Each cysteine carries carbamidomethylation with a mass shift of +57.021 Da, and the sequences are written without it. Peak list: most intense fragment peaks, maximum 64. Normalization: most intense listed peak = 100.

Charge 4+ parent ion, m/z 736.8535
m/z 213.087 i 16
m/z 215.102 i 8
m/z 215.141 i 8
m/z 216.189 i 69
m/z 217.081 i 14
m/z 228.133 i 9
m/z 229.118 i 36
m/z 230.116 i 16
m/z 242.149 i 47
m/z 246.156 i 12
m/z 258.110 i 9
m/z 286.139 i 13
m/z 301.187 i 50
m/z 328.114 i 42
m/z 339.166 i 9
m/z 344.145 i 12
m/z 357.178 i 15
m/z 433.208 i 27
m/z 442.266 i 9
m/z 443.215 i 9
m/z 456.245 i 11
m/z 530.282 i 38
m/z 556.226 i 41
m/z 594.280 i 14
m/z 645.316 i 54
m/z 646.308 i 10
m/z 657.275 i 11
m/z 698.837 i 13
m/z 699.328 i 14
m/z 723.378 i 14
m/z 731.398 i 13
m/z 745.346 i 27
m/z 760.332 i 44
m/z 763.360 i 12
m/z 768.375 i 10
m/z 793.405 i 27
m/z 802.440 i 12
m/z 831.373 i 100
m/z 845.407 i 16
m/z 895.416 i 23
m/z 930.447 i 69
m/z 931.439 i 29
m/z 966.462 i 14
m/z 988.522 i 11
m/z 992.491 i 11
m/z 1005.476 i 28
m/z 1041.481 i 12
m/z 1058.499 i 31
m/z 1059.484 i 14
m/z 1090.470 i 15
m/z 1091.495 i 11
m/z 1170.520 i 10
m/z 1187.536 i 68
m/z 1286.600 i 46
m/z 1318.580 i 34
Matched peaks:
  246.156 y(2)
  530.282 y(4)
  645.316 y(5)
  760.332 y(6)
  831.373 y(7)
  930.447 y(8)
  1058.499 y(9)
  1187.536 y(10)
  594.280 y(10)++
  1286.600 y(11)
  433.208 b(4)
  763.360 b(7)
  1090.470 b(10)
  1318.580 b(12)
  1041.481 y(9)-NH3
  1170.520 y(10)-NH3
  698.837 y(12)-H2O++
  699.328 y(12)-NH3++
  745.346 b(7)-H2O
  213.087 int. PD
  215.102 int. DV
  217.081 int. DT
  228.133 int. QV
  229.118 int. LD
  242.149 int. IQ
  258.110 int. EQ
  286.139 int. GLD
  328.114 int. PDD
  339.166 int. QVE-H2O
  344.145 int. DDI
  357.178 int. QVE
  443.215 int. DIDV
  456.245 int. DVIQ
  556.226 int. PDDID
Peptide: FGLDTQTPDDIDVIQVEQVADDFHAR
Reliability: 0.99
Not ruled out: nothing close
Explained intensity: 70%
Backbone bonds with an ion: 13 of 25
Protein match: tRNA pseudouridine synthase A (truA, Q8DWH1)
Position in protein: 78-103
Protein's organism: Streptococcus mutans
Stretches of unproven order: F1-D4, T5-T7, P8-D10, I11-D12, V13-Q15, F23-H24, A25-R26

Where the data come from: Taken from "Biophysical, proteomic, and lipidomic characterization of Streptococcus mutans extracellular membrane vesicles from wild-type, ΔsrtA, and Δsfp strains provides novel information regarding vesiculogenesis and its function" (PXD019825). In terms of species, the sample is from Streptococcus mutans serotype C. Peptides were generated by digestion with trypsin. Spectrometer: Q Exactive HF.